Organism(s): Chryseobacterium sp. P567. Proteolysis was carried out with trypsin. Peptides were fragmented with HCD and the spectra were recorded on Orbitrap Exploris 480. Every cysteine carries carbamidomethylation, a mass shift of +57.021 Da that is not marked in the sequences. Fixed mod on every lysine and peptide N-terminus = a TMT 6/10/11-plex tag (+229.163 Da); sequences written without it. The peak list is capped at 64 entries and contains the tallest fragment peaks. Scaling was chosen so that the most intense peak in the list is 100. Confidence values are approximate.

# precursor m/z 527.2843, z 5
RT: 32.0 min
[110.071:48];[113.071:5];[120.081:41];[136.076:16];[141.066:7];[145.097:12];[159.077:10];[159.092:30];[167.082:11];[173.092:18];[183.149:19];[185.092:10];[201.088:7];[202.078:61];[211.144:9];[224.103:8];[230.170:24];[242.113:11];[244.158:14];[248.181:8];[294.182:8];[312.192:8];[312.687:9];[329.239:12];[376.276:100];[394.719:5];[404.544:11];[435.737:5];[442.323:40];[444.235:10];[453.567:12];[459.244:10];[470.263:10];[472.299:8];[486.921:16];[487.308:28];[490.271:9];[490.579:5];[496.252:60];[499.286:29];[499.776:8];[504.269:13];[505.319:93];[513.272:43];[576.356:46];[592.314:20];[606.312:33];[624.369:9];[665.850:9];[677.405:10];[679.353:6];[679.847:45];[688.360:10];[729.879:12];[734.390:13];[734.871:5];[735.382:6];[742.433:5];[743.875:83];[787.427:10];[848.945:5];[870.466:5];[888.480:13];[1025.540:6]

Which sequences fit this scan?
GVTHYTHWFQPLTGTTAEK (prob. 99%)

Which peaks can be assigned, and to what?
376.276 (y1), 505.319 (y2), 576.356 (y3), 677.405 (y4), 487.308 (b3), 624.369 (b4), 312.687 (b4++), 787.427 (b5), 888.480 (b6), 1025.540 (b7), 513.272 (b7++), 606.312 (b8++), 404.544 (b8+++), 679.847 (b9++), 453.567 (b9+++), 743.875 (b10++), 496.252 (b10+++), 848.945 (b12++), 244.158 (y2-H2O++), 870.466 (b6-H2O), 435.737 (b6-H2O++), 504.269 (b7-H2O++), 734.871 (b10-H2O++), 141.066 (internal-TG-H2O), 145.097 (internal-TA-CO), 159.077 (internal-TG), 173.092 (internal-TA), 183.149 (internal-PL-CO), 201.088 (internal-AE), 211.144 (internal-PL), 294.182 (internal-PLT-H2O), 312.192 (internal-PLT), 470.263 (internal-PLTGT), 110.071 (immonium H), 120.081 (immonium F), 136.076 (immonium Y), 159.092 (immonium W), 230.170 (whole tag)

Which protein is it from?
Glutamine synthetase type III (EG352_15860, A0A1Z3W6N5, Chryseobacterium indologenes), residues 85 to 103; number of other genes with the same peptide: 2.

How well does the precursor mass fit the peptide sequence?
That is an error of 0.0 ppm, since the calculated m/z is 527.2843.